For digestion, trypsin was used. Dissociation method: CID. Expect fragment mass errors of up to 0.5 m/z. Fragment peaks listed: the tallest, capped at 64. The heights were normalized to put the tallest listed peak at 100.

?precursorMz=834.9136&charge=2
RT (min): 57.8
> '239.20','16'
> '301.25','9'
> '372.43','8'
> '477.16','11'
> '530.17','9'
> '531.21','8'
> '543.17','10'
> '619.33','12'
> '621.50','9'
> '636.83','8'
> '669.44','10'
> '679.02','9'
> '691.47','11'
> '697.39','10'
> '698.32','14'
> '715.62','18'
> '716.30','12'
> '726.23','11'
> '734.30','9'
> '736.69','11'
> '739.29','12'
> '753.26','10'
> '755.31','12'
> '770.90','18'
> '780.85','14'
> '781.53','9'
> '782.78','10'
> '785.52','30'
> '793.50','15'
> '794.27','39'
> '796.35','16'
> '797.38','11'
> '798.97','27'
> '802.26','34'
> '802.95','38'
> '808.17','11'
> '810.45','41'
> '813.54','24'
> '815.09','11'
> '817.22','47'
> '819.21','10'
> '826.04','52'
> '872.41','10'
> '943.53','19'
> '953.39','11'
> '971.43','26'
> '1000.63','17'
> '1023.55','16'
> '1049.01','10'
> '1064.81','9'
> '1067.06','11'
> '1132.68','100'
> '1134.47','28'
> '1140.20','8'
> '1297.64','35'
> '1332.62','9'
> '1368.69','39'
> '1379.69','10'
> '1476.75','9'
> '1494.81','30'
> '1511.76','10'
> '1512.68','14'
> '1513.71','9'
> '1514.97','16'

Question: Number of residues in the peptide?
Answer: Peptide length = 15 residues.

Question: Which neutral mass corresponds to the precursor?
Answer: That works out to 1667.813 Da: (m/z − 1.00728) × 2.

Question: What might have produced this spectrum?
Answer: (+229.16)-AAYYSSAGPGPGADR (very strong, 99%)

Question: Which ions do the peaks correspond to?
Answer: 826.04 = precursor-H2O(2+), 1368.69 = y14, 1297.64 = y13, 785.52 = b5, 1494.81 = b14, 1134.47 = y12, 971.43 = y11, 943.53 = b7, 1000.63 = b8, 698.32 = b4, 726.23 = y8, 669.44 = y7, 1379.69 = b13, 872.41 = b6, 1476.75 = b14-H2O, 301.25 = b1, 372.43 = b2

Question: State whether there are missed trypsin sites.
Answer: Missed sites: 0.